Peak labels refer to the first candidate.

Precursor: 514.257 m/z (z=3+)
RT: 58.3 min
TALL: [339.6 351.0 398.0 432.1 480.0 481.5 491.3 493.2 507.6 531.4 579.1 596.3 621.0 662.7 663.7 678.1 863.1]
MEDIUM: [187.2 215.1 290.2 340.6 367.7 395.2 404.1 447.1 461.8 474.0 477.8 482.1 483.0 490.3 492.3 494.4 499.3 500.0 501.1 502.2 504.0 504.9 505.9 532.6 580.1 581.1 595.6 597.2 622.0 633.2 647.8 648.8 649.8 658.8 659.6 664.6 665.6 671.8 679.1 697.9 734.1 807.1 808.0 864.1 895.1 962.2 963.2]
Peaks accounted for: 663.7 y11 2+; 531.4 b9 2+; 480.0 y4; 481.5 b8 2+; 579.1 y5; 596.3 b10 2+; 351.0 y3; 339.6 y6 2+; 432.1 b7 2+; 678.1 y6; 863.1 b7; 621.0 b5; 807.1 y7; 580.1 y5 isotope; 290.2 y5 2+; 962.2 b8; 864.1 b7 isotope; 215.1 b2; 367.7 b6 2+; 404.1 y7 2+; 679.1 y6 isotope; 963.2 b8 isotope; 734.1 b6; 622.0 b5 isotope; 808.0 y7 isotope; 474.0 b4-H2O
Peptide call: TLYNELEVVEGM[+15.9949]K
Match confidence: very high
Mods: oxidation on M12
Backbone bonds with an ion: 7 of 12
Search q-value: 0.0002

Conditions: Proteins were cut into peptides with trypsin. Ions fragmented via CID. The fragment scans are low resolution (about ±0.5 m/z).